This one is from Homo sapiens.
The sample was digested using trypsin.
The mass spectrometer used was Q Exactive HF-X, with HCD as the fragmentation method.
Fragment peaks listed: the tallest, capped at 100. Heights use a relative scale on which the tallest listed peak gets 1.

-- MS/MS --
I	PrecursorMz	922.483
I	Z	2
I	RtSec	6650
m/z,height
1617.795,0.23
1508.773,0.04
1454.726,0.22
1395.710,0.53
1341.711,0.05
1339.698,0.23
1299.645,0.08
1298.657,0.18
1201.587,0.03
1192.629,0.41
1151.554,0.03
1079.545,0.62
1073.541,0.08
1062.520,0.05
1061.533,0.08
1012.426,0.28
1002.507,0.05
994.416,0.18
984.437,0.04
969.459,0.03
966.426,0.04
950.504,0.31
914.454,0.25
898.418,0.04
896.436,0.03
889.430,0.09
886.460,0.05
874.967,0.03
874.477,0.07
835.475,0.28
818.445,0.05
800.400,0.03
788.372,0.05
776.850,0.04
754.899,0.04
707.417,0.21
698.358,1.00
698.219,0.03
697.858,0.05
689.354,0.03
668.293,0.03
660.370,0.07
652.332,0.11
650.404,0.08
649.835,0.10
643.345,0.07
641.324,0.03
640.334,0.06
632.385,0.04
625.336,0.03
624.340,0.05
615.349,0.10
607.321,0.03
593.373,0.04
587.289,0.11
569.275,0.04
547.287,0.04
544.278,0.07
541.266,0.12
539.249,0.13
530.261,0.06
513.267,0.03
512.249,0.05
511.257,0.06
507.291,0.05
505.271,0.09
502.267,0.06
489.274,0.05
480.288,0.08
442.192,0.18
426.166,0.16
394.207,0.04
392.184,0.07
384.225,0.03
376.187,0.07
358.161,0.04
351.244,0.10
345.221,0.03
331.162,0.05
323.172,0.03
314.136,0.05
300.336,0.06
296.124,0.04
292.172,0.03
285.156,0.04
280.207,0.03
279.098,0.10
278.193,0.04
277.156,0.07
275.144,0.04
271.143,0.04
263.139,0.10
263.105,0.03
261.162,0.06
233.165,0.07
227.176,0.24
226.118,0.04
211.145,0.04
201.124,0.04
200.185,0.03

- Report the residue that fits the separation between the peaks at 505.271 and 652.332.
  They sit 147.061 apart, and that matches phenylalanine (F) (residue mass 147.068).

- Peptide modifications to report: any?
  Yes. On the peptide: a heavy SILAC label on R16.

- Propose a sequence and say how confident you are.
  LIYDFIEDQGGLEAVR[Label:13C(6)] - 99%

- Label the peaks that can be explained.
  b2	227.18
y2	280.21
y3	351.24
int(IED)	358.16
int(DFI)	376.19
int(IYD)	392.18
int(YDF)	426.17
y4	480.29
b4	505.27
int(IYDF)	539.25
y5	593.37
a5	624.34
y6-18	632.39
b5	652.33
y7	707.42
y14-18^2+	800.40
y8-17	818.45
y8	835.48
y9	950.50
y10-18	1061.53
y10-17	1062.52
y10	1079.55
y11	1192.63
y12	1339.70
y13	1454.73
y14	1617.80

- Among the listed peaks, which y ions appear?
  y2, y3, y4, y5, y7, y8, y9, y10, y11, y12, y13 and y14.

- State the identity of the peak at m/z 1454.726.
  Assignment for m/z 1454.726: y13, i.e. the last 13 residues (DFIEDQGGLEAVR), charge 1+.